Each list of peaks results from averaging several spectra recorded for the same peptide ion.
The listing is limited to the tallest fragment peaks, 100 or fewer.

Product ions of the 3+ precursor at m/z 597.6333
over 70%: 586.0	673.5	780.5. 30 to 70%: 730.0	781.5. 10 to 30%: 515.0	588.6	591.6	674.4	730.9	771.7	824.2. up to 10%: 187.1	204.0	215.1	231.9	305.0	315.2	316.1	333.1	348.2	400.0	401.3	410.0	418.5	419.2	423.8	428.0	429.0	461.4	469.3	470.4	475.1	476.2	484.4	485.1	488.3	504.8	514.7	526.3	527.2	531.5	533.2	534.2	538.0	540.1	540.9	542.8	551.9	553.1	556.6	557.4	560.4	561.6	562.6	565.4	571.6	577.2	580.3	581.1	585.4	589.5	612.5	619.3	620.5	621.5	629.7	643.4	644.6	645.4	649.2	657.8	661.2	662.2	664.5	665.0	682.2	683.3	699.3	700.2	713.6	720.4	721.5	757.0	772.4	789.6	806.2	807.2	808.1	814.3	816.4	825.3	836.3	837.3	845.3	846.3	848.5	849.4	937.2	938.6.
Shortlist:
#1 C(cam)ATLGITHLYQGQSNK (0.99)
Modified residues: carbamidomethylation on C1; Theoretical neutral mass: 1789.8781 Da; Explained intensity: 48%; Cleavages seen: 7 of 15; Taxon: Escherichia coli
Assigned peaks:
ion	m/z
y5	533.2
y6	661.2
y7	824.2
y10++	588.6
y12++	673.5
y13++	730.0
y14++	780.5
b2	231.9
b3	333.1
y14-H2O+++	514.7
a2	204.0
y5-H2O or y14-NH3+++	515.0
y14-H2O++ or y14-NH3++	771.7
parent-H2O+++	591.6
y6 iso1	662.2
y7 iso1	825.3

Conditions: Biological source: Escherichia coli. The fragments were produced by CID. Low-resolution MS/MS; allow 0.5 m/z on fragment masses.